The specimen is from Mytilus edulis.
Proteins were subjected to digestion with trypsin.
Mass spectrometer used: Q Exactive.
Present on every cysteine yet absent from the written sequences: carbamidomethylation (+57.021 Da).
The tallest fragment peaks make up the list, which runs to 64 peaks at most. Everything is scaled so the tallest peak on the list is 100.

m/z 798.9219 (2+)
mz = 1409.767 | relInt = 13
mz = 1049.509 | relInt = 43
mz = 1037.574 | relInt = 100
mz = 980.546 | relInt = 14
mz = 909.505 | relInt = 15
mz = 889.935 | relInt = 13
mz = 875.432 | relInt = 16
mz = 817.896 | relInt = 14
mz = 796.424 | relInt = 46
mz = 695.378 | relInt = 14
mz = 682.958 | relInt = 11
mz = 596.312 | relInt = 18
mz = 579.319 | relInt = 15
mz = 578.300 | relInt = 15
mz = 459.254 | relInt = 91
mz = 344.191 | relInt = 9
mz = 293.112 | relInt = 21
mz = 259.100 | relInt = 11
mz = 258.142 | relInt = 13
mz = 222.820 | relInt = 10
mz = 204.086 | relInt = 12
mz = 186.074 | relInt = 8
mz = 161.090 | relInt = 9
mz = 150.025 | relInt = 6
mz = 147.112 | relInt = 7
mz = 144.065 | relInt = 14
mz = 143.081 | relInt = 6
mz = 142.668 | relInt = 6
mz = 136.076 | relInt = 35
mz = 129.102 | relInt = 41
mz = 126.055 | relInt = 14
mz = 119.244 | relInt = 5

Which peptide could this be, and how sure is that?
STSGGGIGAITVHPSQK, 99%

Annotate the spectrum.
147.112 y1+; 459.254 y4+; 596.312 y5+; 695.378 y6+; 796.424 y7+; 909.505 y8+; 980.546 y9+; 1037.574 y10+; 129.102 y1-H2O+; 258.142 y2-NH3+; 344.191 y3-H2O+; 578.300 y5-H2O+; 161.090 a2+; 259.100 int(SGGG)

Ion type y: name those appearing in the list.
y1, y4, y5, y6, y7, y8, y9 and y10.